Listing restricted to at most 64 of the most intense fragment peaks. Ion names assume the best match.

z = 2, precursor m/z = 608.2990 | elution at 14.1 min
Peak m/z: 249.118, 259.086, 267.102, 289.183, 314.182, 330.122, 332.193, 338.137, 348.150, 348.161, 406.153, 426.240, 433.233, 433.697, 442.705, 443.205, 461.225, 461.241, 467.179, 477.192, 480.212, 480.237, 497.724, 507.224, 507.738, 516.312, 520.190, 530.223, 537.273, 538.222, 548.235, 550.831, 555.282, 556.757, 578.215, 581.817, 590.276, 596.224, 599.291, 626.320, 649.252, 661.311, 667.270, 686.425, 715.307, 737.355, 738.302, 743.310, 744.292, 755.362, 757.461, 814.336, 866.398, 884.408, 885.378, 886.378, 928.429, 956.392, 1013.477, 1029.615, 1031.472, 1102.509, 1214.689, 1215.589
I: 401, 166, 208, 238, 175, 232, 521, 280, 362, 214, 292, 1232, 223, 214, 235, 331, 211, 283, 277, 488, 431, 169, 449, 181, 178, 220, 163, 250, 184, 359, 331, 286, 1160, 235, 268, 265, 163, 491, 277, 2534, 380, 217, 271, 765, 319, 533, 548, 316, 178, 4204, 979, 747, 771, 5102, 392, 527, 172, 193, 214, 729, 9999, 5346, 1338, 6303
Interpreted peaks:
mz,ion
289.183,y(3)
426.240,y(4)
555.282,y(5)
626.320,y(6)
755.362,y(7)
884.408,y(8)
442.705,y(8)^2+
1031.472,y(9)
1102.509,y(10)
332.193,b(3)
461.241,b(4)
590.276,b(5)
661.311,b(6)
537.273,y(5)-H2O
737.355,y(7)-H2O
866.398,y(8)-H2O
433.697,y(8)-H2O^2+
507.224,y(9)-H2O^2+
314.182,b(3)-H2O
599.291,parent-H2O^2+
1215.589,parent
348.150,int. AFE
477.192,int. AFEE
Likeliest peptide: IAFEEAEHAAK
Certainty: very strong, 99%
Monoisotopic mass: 1214.5932 Da; Error: -8.0 ppm; Intensity explained: 73%; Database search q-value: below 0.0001; Measured neutral mass: 1214.583 Da

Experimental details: Proteins were cut into peptides with trypsin.